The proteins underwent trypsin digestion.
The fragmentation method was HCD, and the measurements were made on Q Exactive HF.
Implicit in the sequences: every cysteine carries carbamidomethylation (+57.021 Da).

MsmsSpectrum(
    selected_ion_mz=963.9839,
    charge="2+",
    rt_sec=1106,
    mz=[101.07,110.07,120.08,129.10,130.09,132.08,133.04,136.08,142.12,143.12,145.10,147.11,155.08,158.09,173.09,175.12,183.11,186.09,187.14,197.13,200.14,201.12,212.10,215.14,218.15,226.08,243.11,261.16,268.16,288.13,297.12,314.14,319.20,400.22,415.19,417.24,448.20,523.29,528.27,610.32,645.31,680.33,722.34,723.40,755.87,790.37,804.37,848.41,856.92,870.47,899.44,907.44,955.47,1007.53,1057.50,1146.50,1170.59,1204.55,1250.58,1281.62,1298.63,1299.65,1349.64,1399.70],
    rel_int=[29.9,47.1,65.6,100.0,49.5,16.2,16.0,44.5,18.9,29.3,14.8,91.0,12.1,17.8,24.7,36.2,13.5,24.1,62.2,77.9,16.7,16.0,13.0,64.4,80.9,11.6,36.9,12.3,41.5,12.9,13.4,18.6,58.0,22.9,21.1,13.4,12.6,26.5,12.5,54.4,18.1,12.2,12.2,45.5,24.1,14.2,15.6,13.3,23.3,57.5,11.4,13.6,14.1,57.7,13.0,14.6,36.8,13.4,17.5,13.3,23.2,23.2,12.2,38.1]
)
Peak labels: 147.11 y1 +K | 218.15 y2 +A | 319.20 y3 +T | 523.29 y5 +GF | 610.32 y6 +S | 723.40 y7 +L | 870.47 y8 +F | 1007.53 y9 +H | 1170.59 y10 +Y | 1298.63 y11 +Q | 1399.70 y12 +T | 856.92 y15(2+) +ANQ | 907.44 y16(2+) +T | 215.14 b2 +LT | 400.22 b4 +AN | 528.27 b5 +Q | 1057.50 b9 | 1204.55 b10 +F | 129.10 y1-H2O | 130.09 y1-NH3 | 200.14 y2-H2O | 201.12 y2-NH3 | 1281.62 y11-NH3 | 755.87 y13-NH3(2+) | 848.41 y15-NH3(2+) | 197.13 b2-H2O | 268.16 b3-H2O | 1299.65 b11-H2O | 722.34 b13-H2O(2+) | 187.14 a2 | 955.47 parent-NH3(2+) | 145.10 int TA-CO | 155.08 int TA-H2O | 158.09 int AN-CO | 173.09 int TA | 186.09 int AN | 243.11 int NQ | 261.16 int FL | 314.14 int ANQ | 415.19 int TANQ | 448.20 int YHF | 101.07 imm Q | 110.07 imm H | 120.08 imm F | 136.08 imm Y
Best match: LTANQTQYHFLSGFTAK, 99%
Modifications: none
Chemical formula: C88H131N23O26
Calculated mass: 1925.9636 Da
Precursor error: -5.3 ppm
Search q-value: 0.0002
Residues whose order the peaks leave open: A3-N4, G13-F14